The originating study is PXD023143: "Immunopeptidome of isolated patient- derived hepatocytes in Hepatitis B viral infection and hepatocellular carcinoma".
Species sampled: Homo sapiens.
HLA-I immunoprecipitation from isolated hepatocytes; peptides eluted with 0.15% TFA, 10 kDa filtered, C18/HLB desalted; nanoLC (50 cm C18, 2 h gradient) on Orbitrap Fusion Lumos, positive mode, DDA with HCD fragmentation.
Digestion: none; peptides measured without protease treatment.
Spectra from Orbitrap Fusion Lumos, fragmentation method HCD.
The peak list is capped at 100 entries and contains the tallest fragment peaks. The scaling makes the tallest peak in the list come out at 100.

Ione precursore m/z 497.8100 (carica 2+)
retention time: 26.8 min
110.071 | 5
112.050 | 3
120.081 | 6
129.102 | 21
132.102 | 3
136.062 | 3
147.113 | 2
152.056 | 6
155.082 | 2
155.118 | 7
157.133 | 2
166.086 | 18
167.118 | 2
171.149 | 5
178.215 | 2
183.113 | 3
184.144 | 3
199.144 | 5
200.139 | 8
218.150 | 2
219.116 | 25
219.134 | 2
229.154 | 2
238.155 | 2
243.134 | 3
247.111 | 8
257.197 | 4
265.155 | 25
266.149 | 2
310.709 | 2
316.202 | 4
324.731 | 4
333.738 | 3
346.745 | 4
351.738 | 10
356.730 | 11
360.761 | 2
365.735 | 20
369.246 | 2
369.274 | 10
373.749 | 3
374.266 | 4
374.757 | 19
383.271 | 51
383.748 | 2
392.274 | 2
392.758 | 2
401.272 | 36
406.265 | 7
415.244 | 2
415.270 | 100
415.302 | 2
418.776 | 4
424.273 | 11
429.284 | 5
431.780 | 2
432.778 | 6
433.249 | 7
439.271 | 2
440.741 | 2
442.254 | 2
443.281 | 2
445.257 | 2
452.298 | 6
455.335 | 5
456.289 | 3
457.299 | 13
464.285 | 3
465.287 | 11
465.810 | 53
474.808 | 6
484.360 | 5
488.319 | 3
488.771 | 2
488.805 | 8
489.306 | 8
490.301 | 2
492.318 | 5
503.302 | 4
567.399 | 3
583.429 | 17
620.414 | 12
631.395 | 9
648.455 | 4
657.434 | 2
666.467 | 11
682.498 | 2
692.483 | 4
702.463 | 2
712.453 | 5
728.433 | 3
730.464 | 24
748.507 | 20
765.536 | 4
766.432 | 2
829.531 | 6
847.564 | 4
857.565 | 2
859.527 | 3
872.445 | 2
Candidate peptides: {"M[Oxidation]VKKKVVF": "confident"}
Mods: oxidation on M1
Theoretical neutral mass: 993.6045 Da
Matched intensity: 55%
Bonds covered: 6 of 7
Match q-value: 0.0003
Fragment ions: y1 at 166.086 | y2 at 265.155 | y4 at 492.318 | y5 at 620.414 | y5²⁺ at 310.709 | y6 at 748.507 | y6²⁺ at 374.757 | b2 at 247.111 | b4 at 503.302 | b5 at 631.395 | b5²⁺ at 316.202 | b6 at 730.464 | b6²⁺ at 365.735 | b7 at 829.531 | b7²⁺ at 415.270 | b2-CH4SO at 183.113 | b5-CH4SO at 567.399 | b6-CH4SO at 666.467 | b6-H2O at 712.453 | b6-H2O²⁺ at 356.730 | b7-CH4SO at 765.536 | b7-H2O²⁺ at 406.265 | a2 at 219.116 | parent-CH4SO²⁺ at 465.810 | parent-H2O²⁺ at 488.805 | int. VV-CO at 171.149 | int. VV at 199.144 | int. KK at 257.197 | int. KKVV at 455.335 | int. VKKK at 484.360 | immonium F at 120.081 | parent-H2O²⁺ iso1 at 489.306